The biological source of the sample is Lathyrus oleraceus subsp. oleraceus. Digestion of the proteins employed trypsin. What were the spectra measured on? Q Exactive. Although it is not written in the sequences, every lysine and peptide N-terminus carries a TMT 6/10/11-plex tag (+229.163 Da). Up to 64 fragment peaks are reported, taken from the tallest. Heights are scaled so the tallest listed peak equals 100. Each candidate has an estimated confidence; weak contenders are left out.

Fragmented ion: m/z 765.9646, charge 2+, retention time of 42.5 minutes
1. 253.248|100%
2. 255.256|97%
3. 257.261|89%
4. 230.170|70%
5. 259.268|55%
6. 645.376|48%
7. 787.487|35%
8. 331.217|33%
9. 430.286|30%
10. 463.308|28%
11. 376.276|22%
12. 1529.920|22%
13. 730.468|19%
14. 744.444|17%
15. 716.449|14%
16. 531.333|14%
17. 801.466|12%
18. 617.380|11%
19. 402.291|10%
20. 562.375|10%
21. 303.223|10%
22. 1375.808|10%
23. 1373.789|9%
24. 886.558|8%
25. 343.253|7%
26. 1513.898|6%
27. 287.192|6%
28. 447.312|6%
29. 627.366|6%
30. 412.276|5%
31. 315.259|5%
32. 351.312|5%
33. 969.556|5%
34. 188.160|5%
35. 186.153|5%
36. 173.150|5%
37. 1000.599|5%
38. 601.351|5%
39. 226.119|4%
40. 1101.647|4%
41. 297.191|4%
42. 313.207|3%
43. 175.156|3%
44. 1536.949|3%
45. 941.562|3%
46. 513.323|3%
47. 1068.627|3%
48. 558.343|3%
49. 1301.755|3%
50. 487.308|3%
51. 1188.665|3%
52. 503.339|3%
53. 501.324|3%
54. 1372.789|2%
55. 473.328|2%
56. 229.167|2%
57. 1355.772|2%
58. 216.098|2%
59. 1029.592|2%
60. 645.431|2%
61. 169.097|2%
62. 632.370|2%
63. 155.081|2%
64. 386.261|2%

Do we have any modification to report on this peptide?
No modifications to list.

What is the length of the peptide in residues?
11 residues long.

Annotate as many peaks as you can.
376.28 y1 +K, 463.31 y2 +S, 562.38 y3 +V, 730.47 y5 +PA, 787.49 y6 +G, 886.56 y7 +V, 1000.60 y8 +N, 1101.65 y9 +T, 331.22 b1 +T, 430.29 b2 +V, 531.33 b3 +T, 645.38 b4 +N, 744.44 b5 +V, 801.47 b6 +G, 969.56 b8 +PA, 1068.63 b9 +V, 412.28 b2-H2O, 513.32 b3-H2O, 627.37 b4-H2O, 303.22 a1, 402.29 a2, 503.34 a3, 617.38 a4, 716.45 a5, 941.56 a8, 226.12 GPA internal, 230.17 whole tag

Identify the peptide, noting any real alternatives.
TVTNVGPAVSK
Estimated confidence: 99%
Other candidates: none in contention